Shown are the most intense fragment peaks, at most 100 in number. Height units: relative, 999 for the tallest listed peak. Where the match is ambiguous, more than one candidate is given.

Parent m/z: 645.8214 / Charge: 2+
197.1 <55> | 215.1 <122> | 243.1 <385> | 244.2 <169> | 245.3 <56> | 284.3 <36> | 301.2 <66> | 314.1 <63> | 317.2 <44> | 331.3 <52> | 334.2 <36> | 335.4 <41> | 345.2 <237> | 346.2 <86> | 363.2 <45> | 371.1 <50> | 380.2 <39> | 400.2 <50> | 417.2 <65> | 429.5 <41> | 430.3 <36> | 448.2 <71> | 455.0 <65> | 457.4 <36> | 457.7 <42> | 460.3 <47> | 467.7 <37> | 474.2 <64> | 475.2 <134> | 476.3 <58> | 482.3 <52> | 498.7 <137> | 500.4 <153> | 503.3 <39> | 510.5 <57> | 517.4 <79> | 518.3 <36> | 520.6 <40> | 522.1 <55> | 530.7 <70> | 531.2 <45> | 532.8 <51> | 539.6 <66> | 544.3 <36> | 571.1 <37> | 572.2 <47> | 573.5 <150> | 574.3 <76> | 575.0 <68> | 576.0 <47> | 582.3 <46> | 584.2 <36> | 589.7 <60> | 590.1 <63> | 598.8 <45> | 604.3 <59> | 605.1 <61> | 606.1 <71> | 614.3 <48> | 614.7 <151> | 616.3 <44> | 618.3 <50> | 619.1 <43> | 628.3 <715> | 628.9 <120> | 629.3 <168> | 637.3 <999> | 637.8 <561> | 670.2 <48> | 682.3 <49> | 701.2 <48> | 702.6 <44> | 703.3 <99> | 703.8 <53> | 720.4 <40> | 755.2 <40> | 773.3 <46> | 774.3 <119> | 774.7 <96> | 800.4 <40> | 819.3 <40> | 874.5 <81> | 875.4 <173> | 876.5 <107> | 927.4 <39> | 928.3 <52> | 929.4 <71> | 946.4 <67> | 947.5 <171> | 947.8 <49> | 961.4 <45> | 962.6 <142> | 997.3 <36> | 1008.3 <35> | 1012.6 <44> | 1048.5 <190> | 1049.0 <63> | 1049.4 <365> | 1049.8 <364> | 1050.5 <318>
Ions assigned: 215.1 = a2, 243.1 = b2, 244.2 = y2, 345.2 = y3, 417.2 = b4, 474.2 = y4, 518.3 = b5, 573.5 = y5, 574.3 = y5+i, 874.5 = y8, 946.4 = b9, 961.4 = y9, 1048.5 = y10
Peptide candidates: {"LESSTAEVETPK": "very high"}
Mass error: -5.3 ppm
From protein: Uncharacterized protein (AB1Y20_001093, A0AB34JCY3)
Location: 852-863
Organism: Prymnesium parvum
Measured neutral mass: 1289.628 Da

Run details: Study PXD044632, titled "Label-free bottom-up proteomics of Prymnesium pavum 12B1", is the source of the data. Sample species: Prymnesium parvum. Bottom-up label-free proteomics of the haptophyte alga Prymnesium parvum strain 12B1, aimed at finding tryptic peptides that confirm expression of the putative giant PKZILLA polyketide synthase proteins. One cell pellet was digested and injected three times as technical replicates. Recorded for this sample: strain: 12B1; material: lyophilized cell pellet; extract: tryptic peptides (urea/SDS lysate). The digest was prepared with trypsin. The measurements used Orbitrap Fusion as the mass spectrometer and CID for fragmentation. MS2 resolution: low (0.5 m/z tolerance).